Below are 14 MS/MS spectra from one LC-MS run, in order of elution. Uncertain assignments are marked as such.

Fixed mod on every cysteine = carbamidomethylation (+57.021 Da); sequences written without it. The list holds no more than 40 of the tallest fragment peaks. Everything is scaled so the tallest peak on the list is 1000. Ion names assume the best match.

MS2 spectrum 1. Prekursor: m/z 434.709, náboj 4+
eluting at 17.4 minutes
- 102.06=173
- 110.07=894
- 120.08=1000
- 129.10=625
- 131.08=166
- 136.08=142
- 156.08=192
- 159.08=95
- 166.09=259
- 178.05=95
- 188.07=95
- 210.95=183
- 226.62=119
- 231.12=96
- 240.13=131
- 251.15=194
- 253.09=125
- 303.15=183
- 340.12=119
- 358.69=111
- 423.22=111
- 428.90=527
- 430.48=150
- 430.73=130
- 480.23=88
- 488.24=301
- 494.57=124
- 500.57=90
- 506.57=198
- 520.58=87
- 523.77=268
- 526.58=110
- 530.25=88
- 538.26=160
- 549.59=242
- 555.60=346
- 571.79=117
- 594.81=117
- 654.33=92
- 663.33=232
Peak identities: imm(F) = 120.08; imm(H) = 110.07; y13^3 = 555.60; y11^3 = 488.24; y1 = 166.09; y10^2 = 663.33; internal HL = 251.15; y2 = 303.15; imm(E) = 102.06; a2 = 131.08; y8^2 = 538.26; internal DH = 253.09; internal SDH = 340.12; y9^2 = 594.81; y5^2 = 358.69; y12^3 = 526.58; b2 = 159.08; y10-H2O^2 = 654.33
Match: ASDHHLTEEERKHF
Confidence: confident, 99%
Modifications: none; Calculated mass: 1734.8074 Da; Protein match: Trafficking protein particle complex subunit 10 (TRAPPC10, P48553); Protein positions: 546-559; Protein's organism: Homo sapiens

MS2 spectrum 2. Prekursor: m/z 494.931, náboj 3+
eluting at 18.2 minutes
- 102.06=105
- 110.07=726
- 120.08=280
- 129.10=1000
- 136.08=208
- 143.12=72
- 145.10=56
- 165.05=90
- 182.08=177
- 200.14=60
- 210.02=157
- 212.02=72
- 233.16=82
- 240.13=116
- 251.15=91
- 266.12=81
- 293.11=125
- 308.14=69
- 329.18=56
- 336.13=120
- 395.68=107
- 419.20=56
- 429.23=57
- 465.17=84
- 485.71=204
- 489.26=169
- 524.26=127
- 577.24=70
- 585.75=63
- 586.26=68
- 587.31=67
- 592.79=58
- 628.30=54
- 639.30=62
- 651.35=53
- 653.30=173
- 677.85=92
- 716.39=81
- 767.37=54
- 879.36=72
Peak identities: imm(Y) = 136.08; y1 = 182.08; precursor-NH3^3 = 489.26; y2-H2O = 293.11; imm(E) = 102.06; y13^2 = 677.85; b8 = 716.39; y5 = 639.30; y11^2 = 592.79; b13^2 = 651.35
Match: KGLGTSTAKEAKEY
Confidence: probable, 90%
Modifications: none; Calculated mass: 1481.7726 Da; Protein match: DNA topoisomerase 2-beta (TOP2B, Q02880); Protein positions: 635-648; Protein's organism: Homo sapiens

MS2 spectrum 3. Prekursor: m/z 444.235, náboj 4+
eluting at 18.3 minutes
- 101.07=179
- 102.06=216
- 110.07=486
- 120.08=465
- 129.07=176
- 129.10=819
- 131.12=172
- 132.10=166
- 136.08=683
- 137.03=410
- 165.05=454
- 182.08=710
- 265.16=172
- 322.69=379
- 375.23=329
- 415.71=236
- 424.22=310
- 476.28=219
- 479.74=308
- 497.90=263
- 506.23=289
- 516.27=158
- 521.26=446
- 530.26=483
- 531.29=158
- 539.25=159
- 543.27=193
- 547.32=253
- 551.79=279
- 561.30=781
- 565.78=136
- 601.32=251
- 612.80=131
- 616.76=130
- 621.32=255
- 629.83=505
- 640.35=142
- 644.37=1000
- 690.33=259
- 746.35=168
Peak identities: y6 = 644.37; b11^2 = 530.26; b11-H2O^2 = 521.26; y6^2 = 322.69; b10^2 = 479.74; y5 = 547.32; b9^2 = 415.71; y4 = 476.28; imm(E) = 102.06; imm(Q) = 101.07; y1 = 132.10; b12^2 = 565.78
Match: KGGTSREGGQTAPASTRL
Confidence: probable, 90%
Modifications: none; Calculated mass: 1772.9129 Da; Protein match: Gelsolin (GSN, P06396); Protein positions: 548-565; Protein's organism: Homo sapiens

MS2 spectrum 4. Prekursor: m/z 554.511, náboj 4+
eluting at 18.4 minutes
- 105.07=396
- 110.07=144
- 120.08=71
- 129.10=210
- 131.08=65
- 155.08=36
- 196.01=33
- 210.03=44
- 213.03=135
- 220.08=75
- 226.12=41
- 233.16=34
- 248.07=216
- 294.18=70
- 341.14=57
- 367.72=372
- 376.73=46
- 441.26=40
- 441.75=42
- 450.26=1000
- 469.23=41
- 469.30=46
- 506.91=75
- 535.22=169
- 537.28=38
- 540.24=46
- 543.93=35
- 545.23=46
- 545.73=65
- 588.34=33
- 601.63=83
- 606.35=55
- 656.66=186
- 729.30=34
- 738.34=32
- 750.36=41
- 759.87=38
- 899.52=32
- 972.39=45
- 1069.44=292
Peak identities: y7^2 = 450.26; b2 = 248.07; y18^3 = 656.66; imm(H) = 110.07; a2 = 220.08; imm(F) = 120.08; y2 = 294.18; internal PGAD = 341.14; internal PRSKH = 606.35; y7-NH3^2 = 441.75; internal PGA = 226.12; y13^2 = 750.36; y7-H2O^2 = 441.26; internal PG = 155.08; y7 = 899.52
Match: SCPGADKGPDTDDPRSKHKF
Confidence: possible, 60%
Also possible: other - possible, 40%

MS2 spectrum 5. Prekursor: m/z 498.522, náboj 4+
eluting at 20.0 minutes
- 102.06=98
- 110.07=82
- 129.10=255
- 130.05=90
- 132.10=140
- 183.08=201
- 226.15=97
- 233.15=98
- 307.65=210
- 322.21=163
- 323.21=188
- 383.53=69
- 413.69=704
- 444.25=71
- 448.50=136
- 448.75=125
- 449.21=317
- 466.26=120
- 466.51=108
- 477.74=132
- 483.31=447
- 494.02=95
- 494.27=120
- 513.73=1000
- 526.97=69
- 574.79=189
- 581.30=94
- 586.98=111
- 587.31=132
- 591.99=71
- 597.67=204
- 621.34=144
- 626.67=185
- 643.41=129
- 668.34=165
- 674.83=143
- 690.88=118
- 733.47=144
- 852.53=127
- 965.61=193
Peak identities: b9^2 = 513.73; y9^2 = 483.31; y16^3 = 597.67; b2-H2O = 183.08; y9 = 965.61; internal PPK = 323.21; y6^2 = 322.21; y17^3 = 621.34; b12^2 = 674.83; y1 = 132.10; y16^4 = 448.50; b16^3 iso1 = 587.31; y6 = 643.41; y16^4 iso1 = 448.75; precursor-NH3^4 = 494.27; y17^4 = 466.26; b16^3 = 586.98; y17^4 iso1 = 466.51; a1 = 102.06; y2 = 233.15; internal PK = 226.15; precursor-H2O^4 = 494.02; b1 = 130.05; y14^3 = 526.97
Match: (ac)-SAPDEGRRDPPKPKGKTL
Confidence: probable, 90%
Modifications: acetylation on the N-terminus; Calculated mass: 1990.0596 Da; Protein match: Perilipin-4 (PLIN4, Q96Q06); Protein positions: 2-19; Protein's organism: Homo sapiens

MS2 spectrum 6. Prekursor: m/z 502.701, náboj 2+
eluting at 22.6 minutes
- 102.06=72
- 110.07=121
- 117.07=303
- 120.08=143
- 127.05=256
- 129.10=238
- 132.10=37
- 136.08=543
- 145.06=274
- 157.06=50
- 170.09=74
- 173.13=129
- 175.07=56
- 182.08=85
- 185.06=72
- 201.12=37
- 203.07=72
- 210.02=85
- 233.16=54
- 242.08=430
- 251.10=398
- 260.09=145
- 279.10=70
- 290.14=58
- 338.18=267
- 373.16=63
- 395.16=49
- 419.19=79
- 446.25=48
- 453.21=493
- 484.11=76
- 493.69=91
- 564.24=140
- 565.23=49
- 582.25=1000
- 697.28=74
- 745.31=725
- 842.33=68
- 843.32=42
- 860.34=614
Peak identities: y4 = 582.25; y5 = 745.31; y6 = 860.34; imm(Y) = 136.08; y3 = 453.21; b3-H2O = 242.08; internal DY-CO = 251.10; a2 = 117.07; b2 = 145.06; y2 = 338.18; b2-H2O = 127.05; b3 = 260.09; y4-H2O = 564.24; precursor-H2O^2 = 493.69; y1 = 182.08; internal SD-H2O = 185.06; imm(E) = 102.06; internal SD = 203.07; internal DY = 279.10; y6-H2O = 842.33; y5^2 = 373.16; internal SD-CO = 175.07; y6-NH3 = 843.32
Match: GSDYEDRY
Confidence: confident, 99%
Modifications: none; Calculated mass: 1003.3883 Da; Protein match: Major prion protein (PRNP, P04156); Protein positions: 142-149; Protein's organism: Homo sapiens

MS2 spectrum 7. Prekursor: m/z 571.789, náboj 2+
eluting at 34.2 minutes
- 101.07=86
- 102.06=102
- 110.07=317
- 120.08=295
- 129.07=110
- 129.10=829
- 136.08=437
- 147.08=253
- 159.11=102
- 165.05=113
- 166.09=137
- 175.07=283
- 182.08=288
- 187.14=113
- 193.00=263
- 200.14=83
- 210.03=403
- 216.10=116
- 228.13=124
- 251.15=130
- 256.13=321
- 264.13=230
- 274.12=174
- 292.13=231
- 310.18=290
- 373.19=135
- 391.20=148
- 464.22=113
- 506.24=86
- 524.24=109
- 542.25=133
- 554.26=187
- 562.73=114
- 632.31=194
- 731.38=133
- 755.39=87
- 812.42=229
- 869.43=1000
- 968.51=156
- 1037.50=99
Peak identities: y9 = 869.43; imm(Y) = 136.08; b3-H2O = 256.13; y2 = 310.18; y1 = 182.08; b2 = 175.07; a2 = 147.08; y8 = 812.42; y10 = 968.51; y7 = 755.39
Match: SSVGGGSSTIKY
Confidence: confident, 99%
Modifications: none; Calculated mass: 1141.5615 Da

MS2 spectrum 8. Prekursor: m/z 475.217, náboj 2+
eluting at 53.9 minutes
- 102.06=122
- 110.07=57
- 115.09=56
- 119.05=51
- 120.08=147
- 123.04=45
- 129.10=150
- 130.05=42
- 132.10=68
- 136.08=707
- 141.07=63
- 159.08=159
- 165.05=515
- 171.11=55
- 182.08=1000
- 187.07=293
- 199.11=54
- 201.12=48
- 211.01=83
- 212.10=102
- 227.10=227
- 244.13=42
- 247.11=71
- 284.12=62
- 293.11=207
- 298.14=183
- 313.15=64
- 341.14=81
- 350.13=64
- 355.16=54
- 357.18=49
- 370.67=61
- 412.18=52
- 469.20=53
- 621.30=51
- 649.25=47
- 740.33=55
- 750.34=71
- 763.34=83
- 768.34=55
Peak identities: y1 = 182.08; imm(Y) = 136.08; internal GE = 187.07; internal PE = 227.10; y2-H2O = 293.11; internal PEA = 298.14; internal GE-CO = 159.08; imm(E) = 102.06; b3 = 212.10; b4 = 341.14; b9-H2O = 750.34; a4 = 313.15; y3-H2O = 350.13; internal GPE = 284.12; internal GL = 171.11; internal GPEA = 355.16; internal PE-CO = 199.11; b6 = 469.20; b5 = 412.18; b8-H2O = 621.30; internal GLGE = 357.18
Match: GGPEAGLGEY
Confidence: confident, 99%
Modifications: none; Calculated mass: 948.4189 Da; Protein match: Ferritin light chain (FTL, P02792); Protein positions: 156-165; Protein's organism: Homo sapiens

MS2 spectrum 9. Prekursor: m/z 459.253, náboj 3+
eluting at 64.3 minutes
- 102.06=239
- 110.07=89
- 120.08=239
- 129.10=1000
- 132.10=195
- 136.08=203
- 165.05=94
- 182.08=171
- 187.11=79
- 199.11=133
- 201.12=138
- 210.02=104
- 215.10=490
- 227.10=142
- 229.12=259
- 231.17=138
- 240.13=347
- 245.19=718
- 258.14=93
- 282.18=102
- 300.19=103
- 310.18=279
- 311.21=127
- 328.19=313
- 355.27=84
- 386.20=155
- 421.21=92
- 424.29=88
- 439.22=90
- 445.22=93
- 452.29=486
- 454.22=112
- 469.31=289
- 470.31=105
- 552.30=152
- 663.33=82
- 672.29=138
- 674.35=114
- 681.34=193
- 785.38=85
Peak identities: b4-NH3 = 452.29; b4 = 469.31; y2 = 310.18; imm(E) = 102.06; imm(Y) = 136.08; y5 = 681.34; y1 = 182.08; y4 = 552.30; y7^2 = 454.22; y7-H2O^2 = 445.22; y3-H2O = 421.21; y3 = 439.22; b3 = 355.27; y5-H2O = 663.33
Match: KILNPEEIEKY
Confidence: confident, 99%
Modifications: none; Calculated mass: 1374.7395 Da; Protein match: Proteasome subunit alpha type-7 (PSMA7, O14818); Protein positions: 218-228; Protein's organism: Homo sapiens

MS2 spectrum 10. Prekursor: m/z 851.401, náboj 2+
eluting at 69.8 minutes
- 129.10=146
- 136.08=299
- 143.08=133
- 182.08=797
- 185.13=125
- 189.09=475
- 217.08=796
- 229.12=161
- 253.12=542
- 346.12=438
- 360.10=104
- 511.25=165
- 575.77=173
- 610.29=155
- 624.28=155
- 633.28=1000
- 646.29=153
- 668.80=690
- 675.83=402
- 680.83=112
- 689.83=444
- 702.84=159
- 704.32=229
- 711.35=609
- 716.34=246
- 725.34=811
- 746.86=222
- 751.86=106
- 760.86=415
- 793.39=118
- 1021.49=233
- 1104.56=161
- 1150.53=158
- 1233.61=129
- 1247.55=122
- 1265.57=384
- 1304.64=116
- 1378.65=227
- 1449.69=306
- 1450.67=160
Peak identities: b10^2 = 633.28; b12^2 = 725.34; y1 = 182.08; b2 = 217.08; y2 = 253.12; a2 = 189.09; b11^2 = 689.83; b3 = 346.12; b13^2 = 760.86; b10 = 1265.57; b12 = 1449.69; imm(Y) = 136.08; b12-H2O^2 = 716.34; b8 = 1021.49; b11 = 1378.65; b9^2 = 575.77; b8^2 = 511.25; internal LD = 229.12; b9 = 1150.53; b10-H2O^2 = 624.28; internal AA = 143.08; internal LA = 185.13; b10-H2O = 1247.55; b6 = 793.39; b11-H2O^2 = 680.83; b13-H2O^2 = 751.86; internal DED = 360.10
Match: SEEYKRLDEDLAAY
Confidence: confident, 99%
Modifications: none; Calculated mass: 1700.7893 Da; Protein match: 2',3'-cyclic-nucleotide 3'-phosphodiesterase (CNP, P09543); Protein positions: 97-110; Protein's organism: Homo sapiens

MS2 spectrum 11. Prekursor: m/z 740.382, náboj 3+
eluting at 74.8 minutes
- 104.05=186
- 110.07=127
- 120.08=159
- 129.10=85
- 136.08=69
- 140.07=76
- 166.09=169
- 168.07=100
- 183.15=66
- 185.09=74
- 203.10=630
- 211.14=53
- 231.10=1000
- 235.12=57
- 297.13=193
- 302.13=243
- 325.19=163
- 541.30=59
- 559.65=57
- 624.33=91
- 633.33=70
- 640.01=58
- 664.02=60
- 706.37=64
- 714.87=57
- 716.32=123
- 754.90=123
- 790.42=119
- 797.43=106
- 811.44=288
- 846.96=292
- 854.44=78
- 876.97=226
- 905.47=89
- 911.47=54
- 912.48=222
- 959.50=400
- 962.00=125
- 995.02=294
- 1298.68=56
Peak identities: b2 = 231.10; a2 = 203.10; y16^2 = 959.50; y17^2 = 995.02; b3 = 302.13; y2 = 297.13; imm(M) = 104.05; y1 = 166.09; internal PLN = 325.19; imm(F) = 120.08; b17^2 = 962.00; b16^2 = 905.47; y14^2 = 854.44; internal PL-CO = 183.15; y16^3 = 640.01; internal PL = 211.14
Match: TEAPLNPKANREKMTQIMF
Confidence: probable, 90%
Modifications: none; Calculated mass: 2218.1238 Da

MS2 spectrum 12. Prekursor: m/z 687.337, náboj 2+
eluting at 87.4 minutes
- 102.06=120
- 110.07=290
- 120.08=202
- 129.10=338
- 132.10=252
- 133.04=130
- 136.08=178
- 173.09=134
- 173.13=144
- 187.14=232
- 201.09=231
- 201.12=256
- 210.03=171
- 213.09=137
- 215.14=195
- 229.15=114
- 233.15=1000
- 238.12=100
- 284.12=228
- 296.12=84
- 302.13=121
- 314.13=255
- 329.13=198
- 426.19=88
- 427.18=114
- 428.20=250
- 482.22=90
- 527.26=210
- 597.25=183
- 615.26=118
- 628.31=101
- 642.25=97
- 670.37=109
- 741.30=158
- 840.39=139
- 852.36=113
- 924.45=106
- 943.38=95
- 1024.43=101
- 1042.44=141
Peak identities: y2 = 233.15; internal TPD = 314.13; y1 = 132.10; internal PACV = 428.20; b2 = 201.09; b3-H2O = 284.12; internal PACVV = 527.26; internal PAC = 329.13; y2-H2O = 215.14; b6-H2O = 597.25; b10 = 1042.44; a2 = 173.09; imm(C(cam)) = 133.04; b3 = 302.13; a1 = 102.06; b6 = 615.26; internal PACVVT = 628.31; internal PDTPAC = 642.25; b9 = 943.38; internal PDTPA = 482.22; internal TPD-H2O = 296.12
Match: EATPDTPACVVTL
Confidence: confident, 99%
Modifications: only the fixed ones; Calculated mass: 1372.6544 Da; Protein match: ATP-dependent 6-phosphofructokinase, liver type (PFKL, P17858); Protein positions: 326-338; Protein's organism: Homo sapiens

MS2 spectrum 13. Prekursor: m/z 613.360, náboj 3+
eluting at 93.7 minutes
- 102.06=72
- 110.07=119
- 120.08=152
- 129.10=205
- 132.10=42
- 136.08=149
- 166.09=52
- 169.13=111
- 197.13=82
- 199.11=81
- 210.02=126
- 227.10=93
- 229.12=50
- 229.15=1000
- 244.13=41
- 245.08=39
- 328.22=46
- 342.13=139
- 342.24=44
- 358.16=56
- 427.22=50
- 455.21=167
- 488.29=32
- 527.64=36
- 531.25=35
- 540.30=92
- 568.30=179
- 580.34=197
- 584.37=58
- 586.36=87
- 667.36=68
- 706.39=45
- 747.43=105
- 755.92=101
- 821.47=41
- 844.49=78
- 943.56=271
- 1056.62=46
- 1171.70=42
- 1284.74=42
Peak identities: y2 = 229.15; y15^3 = 580.34; internal PEDLL = 568.30; internal PEDL = 455.21; imm(Y) = 136.08; internal PED = 342.13; a2 = 169.13; b13^2 = 755.92; internal PE = 227.10; y10^2 = 586.36; b2 = 197.13; internal PE-CO = 199.11; imm(E) = 102.06; b6 = 667.36; internal EDL = 358.16; internal DL = 229.12; y3 = 328.22; b12^2 = 706.39; y1 = 132.10; y10 = 1171.70; y14^2 = 821.47; internal ED = 245.08; y8^2 = 488.29
Match: VPEDLLPVYKEKVVPL
Confidence: probable, 90%
Modifications: none; Calculated mass: 1837.0601 Da; Protein match: Pyridoxal kinase (PDXK, O00764); Protein positions: 128-143; Protein's organism: Homo sapiens

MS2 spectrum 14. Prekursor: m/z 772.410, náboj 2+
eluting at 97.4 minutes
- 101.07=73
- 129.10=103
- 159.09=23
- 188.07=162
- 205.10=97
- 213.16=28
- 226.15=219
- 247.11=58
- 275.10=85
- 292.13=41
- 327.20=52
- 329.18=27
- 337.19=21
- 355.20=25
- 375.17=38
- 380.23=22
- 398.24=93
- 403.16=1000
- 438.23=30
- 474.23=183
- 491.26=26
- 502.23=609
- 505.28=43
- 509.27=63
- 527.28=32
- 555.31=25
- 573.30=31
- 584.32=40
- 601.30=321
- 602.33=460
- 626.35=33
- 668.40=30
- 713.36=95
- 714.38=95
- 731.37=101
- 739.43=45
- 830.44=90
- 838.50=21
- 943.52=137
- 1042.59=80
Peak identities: b3 = 403.16; b4 = 502.23; y5 = 602.33; b5 = 601.30; internal PK = 226.15; a4 = 474.23; y8 = 943.52; y6 = 731.37; y1 = 205.10; y6-H2O = 713.36; b6 = 714.38; internal PKTA = 398.24; y7 = 830.44; b2 = 275.10; y9 = 1042.59; imm(Q) = 101.07; a2 = 247.11; internal QVV = 327.20; y4 = 505.28; internal YQ = 292.13; b10^2 = 584.32; a3 = 375.17; y11-H2O^2 = 626.35; a5 = 573.30; internal VL = 213.16; internal EPK = 355.20; imm(W) = 159.09; internal EPK-H2O = 337.19
Match: (pyro)-QYQVVLVEPKTAW
Confidence: confident, 99%
Modifications: cyclisation to pyroglutamate on the N-terminus; Calculated mass: 1542.8082 Da; Protein match: 2',3'-cyclic-nucleotide 3'-phosphodiesterase (CNP, P09543); Protein positions: 142-154; Protein's organism: Homo sapiens

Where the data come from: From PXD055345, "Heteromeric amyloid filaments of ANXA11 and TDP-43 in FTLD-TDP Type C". Sample organism: Homo sapiens. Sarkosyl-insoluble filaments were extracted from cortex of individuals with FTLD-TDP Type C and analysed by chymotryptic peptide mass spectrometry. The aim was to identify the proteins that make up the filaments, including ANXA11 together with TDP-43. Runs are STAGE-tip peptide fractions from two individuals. Sample details: material: prefrontal cortex, sarkosyl-insoluble filament extract; clinical group: FTLD-TDP type C; extract: sarkosyl-insoluble, chymotrypsin digest; fraction: 1. Digestion was done with chymotrypsin. Tandem mass spectra were obtained on Q Exactive Plus by means of HCD fragmentation.